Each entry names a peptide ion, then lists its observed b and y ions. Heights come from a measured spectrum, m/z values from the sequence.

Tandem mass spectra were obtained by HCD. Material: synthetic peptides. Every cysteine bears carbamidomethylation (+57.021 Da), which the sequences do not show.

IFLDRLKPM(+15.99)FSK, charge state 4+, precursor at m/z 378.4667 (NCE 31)
147.113/25.0 y1;
234.145/24.0 y2;
261.160/20.0 b2;
313.154/38.0 y5++;
341.532/8.0 y8+++;
377.202/2.0 y6++;
379.874/5.0 y9+++;
381.213/30.0 y3;
417.569/57.0 y10+++;
466.592/100.0 y11+++;
511.794/18.0 y8++;
528.249/6.0 y4;
569.308/48.0 y9++;
625.301/48.0 y5;
625.850/50.0 y10++;
645.372/12.0 b5;
753.396/2.0 y6

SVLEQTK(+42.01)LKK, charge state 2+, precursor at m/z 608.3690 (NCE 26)
147.113/11.0 y1;
187.108/35.0 b2;
275.208/7.0 y2;
300.192/13.0 b3;
388.292/4.0 y3;
394.255/2.0 y6++;
429.234/6.0 b4;
458.777/10.0 y7++;
515.319/100.0 y8++;
557.293/2.0 b5;
558.397/5.0 y4;
564.853/8.0 y9++;
658.341/1.0 b6;
659.445/13.0 y5;
787.504/21.0 y6;
828.446/2.0 b7;
916.546/33.0 y7;
941.530/4.0 b8;
1029.630/38.0 y8;
1069.625/2.0 b9

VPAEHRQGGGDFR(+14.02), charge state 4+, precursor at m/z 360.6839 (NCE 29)
189.135/9.0 y1;
336.203/100.0 y2;
348.509/6.0 y9+++;
415.202/10.0 y11+++;
447.553/32.0 y12+++;
451.230/2.0 y3;
453.731/8.0 y8++;
508.251/2.0 y4;
522.260/43.0 y9++;
565.273/2.0 y5;
586.781/41.0 y10++;
622.294/93.0 y6;
750.353/5.0 y7

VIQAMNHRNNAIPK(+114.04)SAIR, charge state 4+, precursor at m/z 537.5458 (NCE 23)
175.119/3.0 y1;
213.160/14.0 b2;
288.203/2.0 y2;
341.218/3.0 b3;
359.240/5.0 y3;
393.235/96.0 y6++;
393.533/1.0 b10+++;
417.212/18.0 b11+++;
446.272/26.0 y4;
454.907/3.0 b12+++;
532.775/5.0 b9++;
535.629/2.0 y13+++;
543.296/2.0 b5;
567.970/6.0 b14+++;
579.309/3.0 y14+++;
589.796/3.0 b10++;
596.981/4.0 b15+++;
602.988/18.0 y15+++;
620.660/2.0 b16+++;
625.315/68.0 b11++;
645.674/80.0 y16+++;
681.857/100.0 b12++;
683.369/17.0 y17+++;
688.410/5.0 y5;
730.383/2.0 b13++;
785.463/43.0 y6

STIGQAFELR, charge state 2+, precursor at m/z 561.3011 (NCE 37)
175.119/13.0 y1;
189.087/17.0 b2;
288.203/21.0 y2;
359.193/1.0 b4;
382.208/2.0 y6++;
417.246/6.0 y3;
564.314/16.0 y4;
635.351/33.0 y5;
763.410/15.0 y6;
820.431/100.0 y7;
933.515/25.0 y8

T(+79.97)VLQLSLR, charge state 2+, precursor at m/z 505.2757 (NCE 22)
175.119/9.0 y1;
281.090/11.0 b2;
288.203/6.0 y2;
308.692/3.0 y5++;
365.235/45.0 y6++;
375.235/31.0 y3;
394.174/9.0 b3;
414.769/10.0 y7++;
488.319/41.0 y4;
616.378/92.0 y5;
729.462/100.0 y6;
828.530/29.0 y7

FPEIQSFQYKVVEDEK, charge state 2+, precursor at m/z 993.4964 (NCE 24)
147.113/34.0 y1;
276.155/44.0 y2;
391.182/34.0 y3;
487.255/37.0 b4;
615.314/29.0 b5;
718.362/27.0 y6;
798.409/28.0 b13++;
806.914/39.0 y13++;
871.436/47.0 y14++;
919.962/100.0 y15++;
920.444/70.0 b15++;
977.473/36.0 b8;
1284.647/27.0 y10;
1371.679/84.0 y11;
1499.738/59.0 y12;
1595.810/27.0 b13;
1710.837/85.0 b14;
1741.864/36.0 y14

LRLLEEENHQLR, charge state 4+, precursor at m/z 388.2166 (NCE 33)
175.119/43.0 y1;
192.142/3.0 b3++;
270.192/100.0 b2;
277.164/33.0 y4++;
288.203/40.0 y2;
334.185/19.0 y5++;
383.277/87.0 b3;
398.707/11.0 y6++;
416.262/70.0 y3;
463.228/12.0 y7++;
479.592/6.0 y11+++;
496.361/52.0 b4;
527.749/8.0 y8++;
553.320/42.0 y4;
625.403/14.0 b5;
667.363/29.0 y5;
796.406/14.0 y6;
925.449/3.0 y7;
1054.491/2.0 y8

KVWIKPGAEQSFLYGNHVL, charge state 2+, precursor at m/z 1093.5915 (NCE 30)
132.102/4.0 y1;
228.171/8.0 b2;
368.229/20.0 y3;
414.250/44.0 b3;
527.334/100.0 b4;
539.294/20.0 y5;
655.429/84.0 b5;
702.357/20.0 y6;
752.482/4.0 b6;
766.381/12.0 y14++;
815.441/12.0 y7;
830.428/32.0 y15++;
909.981/8.0 b16++;
962.509/12.0 y8;
978.510/60.0 b17++;
980.010/20.0 y17++;
1009.583/4.0 b9;
1028.044/60.0 b18++;
1029.544/12.0 y18++;
1049.542/8.0 y9;
1177.600/4.0 y10;
1531.754/32.0 y14

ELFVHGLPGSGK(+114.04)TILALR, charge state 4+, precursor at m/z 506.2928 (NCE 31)
175.119/14.0 y1;
236.666/3.0 y4++;
243.134/14.0 b2;
288.203/14.0 y2;
293.208/2.0 y5++;
359.240/64.0 y3;
409.579/4.0 y11+++;
464.801/5.0 y7++;
472.324/100.0 y4;
493.311/3.0 y8++;
536.827/5.0 y9++;
555.310/4.0 b15+++;
565.338/7.0 y10++;
585.408/25.0 y5;
594.012/3.0 y16+++;
613.864/81.0 y11++;
670.406/4.0 y12++;
683.351/5.0 b6;
686.456/41.0 y6;
796.435/6.0 b7;
1094.563/4.0 b11;
1129.669/3.0 y10

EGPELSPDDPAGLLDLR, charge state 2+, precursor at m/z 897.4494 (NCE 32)
175.119/6.0 y1;
187.071/2.0 b2;
284.124/16.0 b3;
288.203/51.0 y2;
403.230/6.0 y3;
413.167/10.0 b4;
516.314/6.0 y4;
526.251/8.0 b5;
591.312/6.0 y11++;
613.283/7.0 b6;
629.398/2.0 y5;
634.828/3.0 y12++;
686.420/7.0 y6;
757.457/3.0 y7;
804.417/5.0 y15++;
854.509/100.0 y8;
940.389/1.0 b9;
969.536/17.0 y9;
1084.563/6.0 y10;
1181.616/88.0 y11;
1268.648/59.0 y12;
1381.732/12.0 y13;
1510.775/2.0 y14